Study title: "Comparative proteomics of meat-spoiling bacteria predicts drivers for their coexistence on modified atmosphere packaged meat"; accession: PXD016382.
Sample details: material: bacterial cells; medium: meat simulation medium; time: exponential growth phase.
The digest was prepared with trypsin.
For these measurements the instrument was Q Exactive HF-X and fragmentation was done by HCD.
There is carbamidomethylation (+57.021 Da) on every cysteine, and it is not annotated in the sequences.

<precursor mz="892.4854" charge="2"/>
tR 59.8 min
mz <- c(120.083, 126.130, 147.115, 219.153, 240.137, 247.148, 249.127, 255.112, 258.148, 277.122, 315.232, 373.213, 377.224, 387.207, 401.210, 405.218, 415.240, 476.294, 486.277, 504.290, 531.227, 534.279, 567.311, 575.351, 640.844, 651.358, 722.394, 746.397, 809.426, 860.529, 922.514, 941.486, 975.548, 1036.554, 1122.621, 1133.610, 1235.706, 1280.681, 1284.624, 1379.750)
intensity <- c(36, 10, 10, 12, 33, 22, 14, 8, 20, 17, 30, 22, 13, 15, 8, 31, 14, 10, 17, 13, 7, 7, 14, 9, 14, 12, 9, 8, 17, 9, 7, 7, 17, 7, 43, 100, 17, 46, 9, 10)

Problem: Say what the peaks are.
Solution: y1+ (147.115); y7+ (722.394); y8+ (809.426); y9+ (922.514); y10+ (1036.554); y11++ (567.311); y12+ (1280.681); y12++ (640.844); y13+ (1379.750); b3+ (258.148); b4+ (405.218); b5+ (504.290); b6+ (651.358); b9+ (975.548); b11+ (1133.610); b3-H2O+ (240.137); b4-H2O+ (387.207); b5-H2O+ (486.277); a4+ (377.224); a5+ (476.294); internal VF-CO (219.153); internal VF (247.148); F immonium (120.083)

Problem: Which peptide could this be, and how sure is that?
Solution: ASVFVFPNLSAGNIGYK
Posterior probability: 0.99
Other possibilities: none

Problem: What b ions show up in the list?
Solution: b3, b4, b5, b6, b9 and b11.

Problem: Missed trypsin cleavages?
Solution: Zero missed sites.

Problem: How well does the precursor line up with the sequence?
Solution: Error +14.4 ppm vs. calculated m/z 892.4725.